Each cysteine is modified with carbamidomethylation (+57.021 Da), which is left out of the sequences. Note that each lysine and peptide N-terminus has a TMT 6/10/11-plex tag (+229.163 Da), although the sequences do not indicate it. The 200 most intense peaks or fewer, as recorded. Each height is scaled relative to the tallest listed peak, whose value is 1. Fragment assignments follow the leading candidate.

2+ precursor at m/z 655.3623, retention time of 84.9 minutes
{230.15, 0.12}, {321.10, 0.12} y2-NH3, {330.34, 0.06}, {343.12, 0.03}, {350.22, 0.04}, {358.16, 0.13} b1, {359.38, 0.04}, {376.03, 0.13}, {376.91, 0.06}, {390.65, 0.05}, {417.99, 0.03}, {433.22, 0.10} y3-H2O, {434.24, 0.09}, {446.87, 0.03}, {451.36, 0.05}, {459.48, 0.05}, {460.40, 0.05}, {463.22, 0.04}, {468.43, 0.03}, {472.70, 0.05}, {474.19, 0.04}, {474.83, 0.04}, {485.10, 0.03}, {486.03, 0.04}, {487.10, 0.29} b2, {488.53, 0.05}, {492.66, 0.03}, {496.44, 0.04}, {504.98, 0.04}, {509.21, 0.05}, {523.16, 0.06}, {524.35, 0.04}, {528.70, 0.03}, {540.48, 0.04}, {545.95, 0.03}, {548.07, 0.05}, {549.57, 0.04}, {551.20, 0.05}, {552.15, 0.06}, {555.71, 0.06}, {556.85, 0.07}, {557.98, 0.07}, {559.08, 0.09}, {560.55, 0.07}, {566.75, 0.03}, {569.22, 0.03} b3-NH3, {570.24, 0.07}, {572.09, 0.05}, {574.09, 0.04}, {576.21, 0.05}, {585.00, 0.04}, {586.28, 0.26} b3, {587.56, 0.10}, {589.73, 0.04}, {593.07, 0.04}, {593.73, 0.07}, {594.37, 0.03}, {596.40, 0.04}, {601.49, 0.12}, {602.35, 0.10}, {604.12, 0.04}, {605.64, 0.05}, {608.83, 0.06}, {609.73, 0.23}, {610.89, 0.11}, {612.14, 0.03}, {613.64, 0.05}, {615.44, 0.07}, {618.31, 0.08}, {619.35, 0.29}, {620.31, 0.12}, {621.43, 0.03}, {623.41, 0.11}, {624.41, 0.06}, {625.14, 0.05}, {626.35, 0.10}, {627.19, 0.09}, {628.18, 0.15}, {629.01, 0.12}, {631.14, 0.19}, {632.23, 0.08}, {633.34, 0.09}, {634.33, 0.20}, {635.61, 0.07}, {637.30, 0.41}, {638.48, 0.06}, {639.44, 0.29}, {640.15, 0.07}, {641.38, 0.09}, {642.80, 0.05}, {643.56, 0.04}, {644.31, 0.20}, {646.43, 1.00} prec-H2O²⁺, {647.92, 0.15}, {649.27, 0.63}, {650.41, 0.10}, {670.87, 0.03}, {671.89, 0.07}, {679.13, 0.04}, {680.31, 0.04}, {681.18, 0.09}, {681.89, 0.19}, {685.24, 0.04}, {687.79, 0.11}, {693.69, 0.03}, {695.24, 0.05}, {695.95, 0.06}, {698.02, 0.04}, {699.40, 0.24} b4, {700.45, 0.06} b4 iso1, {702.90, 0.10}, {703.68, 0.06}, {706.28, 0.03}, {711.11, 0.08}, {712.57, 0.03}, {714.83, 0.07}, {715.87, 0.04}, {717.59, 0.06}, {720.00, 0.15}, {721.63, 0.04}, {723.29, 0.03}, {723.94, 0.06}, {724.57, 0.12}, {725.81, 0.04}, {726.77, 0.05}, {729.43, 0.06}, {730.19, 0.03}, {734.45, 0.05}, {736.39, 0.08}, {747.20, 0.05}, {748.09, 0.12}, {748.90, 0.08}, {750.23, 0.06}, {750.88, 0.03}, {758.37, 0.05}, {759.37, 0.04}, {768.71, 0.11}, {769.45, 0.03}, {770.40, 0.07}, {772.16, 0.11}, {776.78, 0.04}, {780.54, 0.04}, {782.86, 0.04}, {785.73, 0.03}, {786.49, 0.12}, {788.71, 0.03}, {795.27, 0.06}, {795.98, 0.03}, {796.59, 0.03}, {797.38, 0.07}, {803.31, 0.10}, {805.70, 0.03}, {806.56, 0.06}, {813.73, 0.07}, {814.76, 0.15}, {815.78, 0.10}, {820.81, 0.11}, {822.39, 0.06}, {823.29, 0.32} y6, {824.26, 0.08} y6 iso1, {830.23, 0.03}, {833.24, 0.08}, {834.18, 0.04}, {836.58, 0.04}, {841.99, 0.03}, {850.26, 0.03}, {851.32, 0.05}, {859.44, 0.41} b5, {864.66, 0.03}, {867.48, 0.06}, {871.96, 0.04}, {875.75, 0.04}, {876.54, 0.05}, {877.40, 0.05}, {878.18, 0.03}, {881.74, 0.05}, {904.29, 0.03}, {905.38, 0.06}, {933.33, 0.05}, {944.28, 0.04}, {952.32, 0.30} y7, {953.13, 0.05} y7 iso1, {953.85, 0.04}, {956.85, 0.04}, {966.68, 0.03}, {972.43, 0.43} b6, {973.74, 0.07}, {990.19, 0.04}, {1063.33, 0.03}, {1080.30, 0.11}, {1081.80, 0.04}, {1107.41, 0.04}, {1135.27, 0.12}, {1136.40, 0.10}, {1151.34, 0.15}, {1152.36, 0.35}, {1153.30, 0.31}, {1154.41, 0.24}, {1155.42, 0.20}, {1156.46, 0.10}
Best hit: QEVLCLYR
How sure: secure, 99%
Also possible: none found
Modifications: only the fixed ones | Formula: C55[13C]4H97N14[15N]O16S | Theoretical neutral mass: 1308.7063 Da | Explained intensity: 21% | Backbone bonds with an ion: 6 of 7 | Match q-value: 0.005 | Species: Mus musculus

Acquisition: The study covers Homo sapiens and Mus musculus. Sample conditions: material: hippocampus; tmt channels: Ubqln2 knockout and wild type littermates mixed; method: TMT10-plex SPS-MS3, Orbitrap Fusion; fraction: 9. Proteolytic enzyme: trypsin. Ion dissociation was performed by CID. The fragment scans are low resolution (about ±0.5 m/z).